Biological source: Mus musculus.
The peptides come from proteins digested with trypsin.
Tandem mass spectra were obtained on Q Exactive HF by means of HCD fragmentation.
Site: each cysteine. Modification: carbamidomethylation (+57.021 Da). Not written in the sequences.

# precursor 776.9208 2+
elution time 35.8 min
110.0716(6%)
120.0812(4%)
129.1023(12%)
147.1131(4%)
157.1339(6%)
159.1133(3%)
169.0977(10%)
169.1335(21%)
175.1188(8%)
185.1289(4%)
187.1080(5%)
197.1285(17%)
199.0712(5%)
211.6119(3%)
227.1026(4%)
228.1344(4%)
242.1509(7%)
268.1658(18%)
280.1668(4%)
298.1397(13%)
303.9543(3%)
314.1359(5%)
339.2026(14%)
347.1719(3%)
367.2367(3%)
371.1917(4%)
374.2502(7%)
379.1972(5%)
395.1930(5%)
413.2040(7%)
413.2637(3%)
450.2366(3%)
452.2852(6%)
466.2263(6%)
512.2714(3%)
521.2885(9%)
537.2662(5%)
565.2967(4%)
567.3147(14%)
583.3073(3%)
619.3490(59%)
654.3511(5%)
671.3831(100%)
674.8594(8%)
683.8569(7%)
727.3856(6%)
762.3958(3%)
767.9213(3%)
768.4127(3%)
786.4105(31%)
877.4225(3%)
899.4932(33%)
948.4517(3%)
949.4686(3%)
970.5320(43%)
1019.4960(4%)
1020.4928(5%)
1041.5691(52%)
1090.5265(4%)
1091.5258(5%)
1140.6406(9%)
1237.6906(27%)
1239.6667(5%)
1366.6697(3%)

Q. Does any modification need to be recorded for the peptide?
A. No, none.

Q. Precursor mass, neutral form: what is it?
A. 1551.827 Da; that is (m/z − 1.00728) times 2.

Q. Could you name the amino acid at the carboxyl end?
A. R (arginine).

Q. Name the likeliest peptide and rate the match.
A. VSEPVAALDPAEKAR
Confidence: 99%

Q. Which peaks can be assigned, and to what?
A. internal AL-28 (157.1339); a2 (159.1133); b2-18 (169.0977); internal PV-28 (169.1335); y1 (175.1188); internal AL (185.1289); b2 (187.1080); internal PV (197.1285); internal EP (227.1026); internal VAA (242.1509); internal PVA (268.1658); b3-18 (298.1397); internal SEP (314.1359); internal PVAA (339.2026); internal AALD (371.1917); y3 (374.2502); b4-18 (395.1930); b4 (413.2040); internal PVAAL (452.2852); b5 (512.2714); y10^2 (521.2885); b6-18 (565.2967); internal PVAALD (567.3147); b6 (583.3073); y12^2 (619.3490); b7 (654.3511); y6 (671.3831); y13-18^2 (674.8594); y14^2 (727.3856); precursor-18^2 (767.9213); precursor-17^2 (768.4127); y7 (786.4105); y8 (899.4932); y9 (970.5320); y10 (1041.5691); y11 (1140.6406); y12 (1237.6906)

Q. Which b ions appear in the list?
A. b2, b4, b5, b6 and b7.

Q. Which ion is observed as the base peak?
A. Ion y6 is the peak at m/z 671.3831: the last 6 residues (PAEKAR), charge 1+.

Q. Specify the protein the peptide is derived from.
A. Myomesin-1 (Myom1, Q62234), residues 578 to 592.